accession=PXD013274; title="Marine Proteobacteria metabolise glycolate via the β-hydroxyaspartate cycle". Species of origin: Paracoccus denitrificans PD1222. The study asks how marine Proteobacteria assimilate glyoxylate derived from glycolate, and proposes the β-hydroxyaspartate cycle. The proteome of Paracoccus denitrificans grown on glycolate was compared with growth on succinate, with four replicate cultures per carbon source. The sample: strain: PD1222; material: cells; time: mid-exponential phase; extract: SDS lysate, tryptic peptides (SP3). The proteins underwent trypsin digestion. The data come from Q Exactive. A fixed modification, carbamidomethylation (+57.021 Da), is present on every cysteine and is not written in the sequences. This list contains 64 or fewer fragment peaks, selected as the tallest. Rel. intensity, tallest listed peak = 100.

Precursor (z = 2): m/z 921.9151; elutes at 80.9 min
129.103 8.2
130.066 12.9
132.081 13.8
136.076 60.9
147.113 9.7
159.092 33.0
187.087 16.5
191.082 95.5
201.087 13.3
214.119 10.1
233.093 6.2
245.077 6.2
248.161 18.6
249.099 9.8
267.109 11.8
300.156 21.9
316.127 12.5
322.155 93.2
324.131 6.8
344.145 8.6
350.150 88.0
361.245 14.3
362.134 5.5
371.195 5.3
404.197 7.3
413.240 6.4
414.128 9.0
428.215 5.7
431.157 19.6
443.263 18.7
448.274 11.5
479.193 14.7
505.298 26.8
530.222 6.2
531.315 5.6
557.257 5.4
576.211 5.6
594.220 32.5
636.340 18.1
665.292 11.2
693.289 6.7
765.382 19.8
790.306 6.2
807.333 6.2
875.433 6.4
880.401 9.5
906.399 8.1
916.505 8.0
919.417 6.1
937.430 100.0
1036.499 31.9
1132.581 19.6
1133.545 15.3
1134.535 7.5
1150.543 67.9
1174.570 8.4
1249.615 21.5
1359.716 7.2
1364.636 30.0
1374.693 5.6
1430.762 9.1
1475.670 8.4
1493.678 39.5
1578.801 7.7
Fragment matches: 147.113 is y1 +K, 248.161 is y2 +T, 361.245 is y3 +L, 448.274 is y4 +S, 505.298 is y5 +G, 636.340 is y6 +M, 765.382 is y7 +E, 880.401 is y8 +D, 937.430 is y9 +G, 1036.499 is y10 +V, 1150.543 is y11 +N, 1249.615 is y12 +V, 1364.636 is y13 +D, 1493.678 is y14 +E, 350.150 is b2 +YW, 479.193 is b3 +E, 594.220 is b4 +D, 693.289 is b5 +V, 807.333 is b6 +N, 906.399 is b7 +V, 129.103 is y1-H2O, 919.417 is y9-H2O, 1475.670 is y14-H2O, 576.211 is b4-H2O, 790.306 is b6-NH3, 322.155 is a2, 665.292 is a5, 214.119 is VN internal, 245.077 is ED internal, 316.127 is WE internal, 344.145 is EDV internal, 428.215 is DVNV internal, 431.157 is WED internal, 530.222 is WEDV internal, 136.076 is imm Y, 159.092 is imm W
ID: YWEDVNVGDEMGSLTK
Confidence: high
Other possibilities: none in contention
Formula: C80H119N19O29S; Theoretical neutral mass: 1841.8142 Da; Intensity explained: 71%; Cleavages seen: 14 of 15; From protein: FAS1-like dehydratase domain-containing protein (Pden_3229, A1B716); Organism: Paracoccus denitrificans; Order taken from the database: Y1-W2
Probable second peptide in the scan: AEVIANLSEGQTVEGVVK/2 at m/z 921.99, with 201.087 is b2, 300.156 is b3, 413.240 is b4, 531.315 is y5, 916.505 is y9, 1132.581 is y11, 1359.716 is y13